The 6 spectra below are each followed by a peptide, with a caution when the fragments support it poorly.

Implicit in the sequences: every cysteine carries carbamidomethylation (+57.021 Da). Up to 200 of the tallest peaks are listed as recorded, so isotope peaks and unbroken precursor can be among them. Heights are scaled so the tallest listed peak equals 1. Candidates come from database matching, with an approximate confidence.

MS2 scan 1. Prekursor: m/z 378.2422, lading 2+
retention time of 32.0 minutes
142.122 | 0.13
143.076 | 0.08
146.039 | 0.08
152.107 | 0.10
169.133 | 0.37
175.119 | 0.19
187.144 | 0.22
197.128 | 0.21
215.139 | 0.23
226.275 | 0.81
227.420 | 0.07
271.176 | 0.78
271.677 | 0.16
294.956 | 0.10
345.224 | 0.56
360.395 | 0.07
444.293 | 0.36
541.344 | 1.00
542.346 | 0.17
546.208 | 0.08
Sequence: LTPVVAR
ID confidence: 70%
Neutral mass: 754.470 Da
Matched peaks:
541.344: y_5+
271.176: y_5++
345.224: y_3+
444.293: y_4+
215.139: b_2+
187.144: a_2+
197.128: b_2-H2O+
175.119: y_1+
542.346: y_5+ 13C
271.677: y_5++ 13C

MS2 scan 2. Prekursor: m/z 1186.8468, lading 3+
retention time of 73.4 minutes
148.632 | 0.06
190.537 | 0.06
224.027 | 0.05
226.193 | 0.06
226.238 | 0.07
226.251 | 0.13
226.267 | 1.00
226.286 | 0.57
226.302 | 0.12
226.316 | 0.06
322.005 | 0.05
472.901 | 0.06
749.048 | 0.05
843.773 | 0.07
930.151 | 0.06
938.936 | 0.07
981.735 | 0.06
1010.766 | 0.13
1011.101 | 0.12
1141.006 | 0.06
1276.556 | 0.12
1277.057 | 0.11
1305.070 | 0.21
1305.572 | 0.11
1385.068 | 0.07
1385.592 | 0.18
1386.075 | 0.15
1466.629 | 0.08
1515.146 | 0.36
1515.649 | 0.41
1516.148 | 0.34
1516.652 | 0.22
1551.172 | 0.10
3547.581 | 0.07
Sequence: no confident match
Neutral mass: 3557.519 Da

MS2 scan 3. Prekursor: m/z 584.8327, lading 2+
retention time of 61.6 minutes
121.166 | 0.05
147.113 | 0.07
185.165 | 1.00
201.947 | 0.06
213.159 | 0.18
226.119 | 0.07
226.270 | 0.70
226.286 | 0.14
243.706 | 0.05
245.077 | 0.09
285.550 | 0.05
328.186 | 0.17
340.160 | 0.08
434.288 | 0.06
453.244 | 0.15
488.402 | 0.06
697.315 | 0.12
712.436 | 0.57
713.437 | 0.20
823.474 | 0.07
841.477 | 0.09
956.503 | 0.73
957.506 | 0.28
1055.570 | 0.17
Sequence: IVDPKEDPKK
ID confidence: 80%
Neutral mass: 1167.651 Da
Matched peaks:
185.165: a_2+
956.503: y_8+
957.506: y_8+ 13C
213.159: b_2+
328.186: b_3+
1055.570: y_9+
841.477: y_7+
245.077: int(ED)
147.113: y_1+
823.474: y_7-H2O+

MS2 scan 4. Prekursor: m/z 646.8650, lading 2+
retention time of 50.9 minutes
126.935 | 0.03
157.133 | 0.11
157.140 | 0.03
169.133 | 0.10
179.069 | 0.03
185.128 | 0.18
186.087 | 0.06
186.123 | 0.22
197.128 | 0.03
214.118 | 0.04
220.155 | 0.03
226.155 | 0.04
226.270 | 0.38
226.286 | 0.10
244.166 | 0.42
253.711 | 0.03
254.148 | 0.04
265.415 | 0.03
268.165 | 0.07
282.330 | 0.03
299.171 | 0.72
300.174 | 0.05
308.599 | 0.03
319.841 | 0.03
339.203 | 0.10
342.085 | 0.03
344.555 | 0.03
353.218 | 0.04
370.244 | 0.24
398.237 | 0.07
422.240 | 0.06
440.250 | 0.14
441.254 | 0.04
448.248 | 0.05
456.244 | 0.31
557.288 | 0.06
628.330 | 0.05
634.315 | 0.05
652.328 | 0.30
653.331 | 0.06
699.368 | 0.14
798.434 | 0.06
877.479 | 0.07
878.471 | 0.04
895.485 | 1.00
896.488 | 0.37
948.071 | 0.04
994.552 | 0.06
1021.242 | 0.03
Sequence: unidentified
Neutral mass: 1291.715 Da

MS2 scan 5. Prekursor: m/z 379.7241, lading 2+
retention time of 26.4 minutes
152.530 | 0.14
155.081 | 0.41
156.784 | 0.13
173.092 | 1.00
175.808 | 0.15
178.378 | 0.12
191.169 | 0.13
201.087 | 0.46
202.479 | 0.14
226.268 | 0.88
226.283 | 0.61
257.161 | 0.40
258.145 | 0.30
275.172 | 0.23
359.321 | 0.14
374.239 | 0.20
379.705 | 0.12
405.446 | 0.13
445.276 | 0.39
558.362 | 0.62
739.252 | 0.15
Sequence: AELAVQK
ID confidence: 85%
Precursor error: +0.3 ppm
Neutral mass: 757.434 Da
Matched peaks:
173.092: a_2+
558.362: y_5+
201.087: b_2+
257.161: y_2-H2O+
445.276: y_4+
258.145: y_2-NH3+
275.172: y_2+
374.239: y_3+

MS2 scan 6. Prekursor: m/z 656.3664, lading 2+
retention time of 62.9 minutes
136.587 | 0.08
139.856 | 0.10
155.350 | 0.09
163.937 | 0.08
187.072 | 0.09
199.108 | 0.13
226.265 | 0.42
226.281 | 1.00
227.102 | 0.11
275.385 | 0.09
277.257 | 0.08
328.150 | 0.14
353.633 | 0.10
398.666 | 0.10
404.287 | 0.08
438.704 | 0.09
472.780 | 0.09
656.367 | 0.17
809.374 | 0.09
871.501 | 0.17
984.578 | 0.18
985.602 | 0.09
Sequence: TPELNVQNGVLK
ID confidence: 90%
Precursor error: -0.9 ppm
Neutral mass: 1310.718 Da
Matched peaks:
984.578: y_9+
871.501: y_8+
656.367: p++
328.150: b_3+
199.108: b_2+

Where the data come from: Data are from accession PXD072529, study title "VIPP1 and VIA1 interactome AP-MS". Species in the dataset: Synechocystis sp. PCC 6803 and Chlamydomonas reinhardtii. Sample details: extract: co-immunoprecipitation eluate, in-gel trypsin digest. Digestion of the proteins employed trypsin. The experiment used HCD for fragmentation.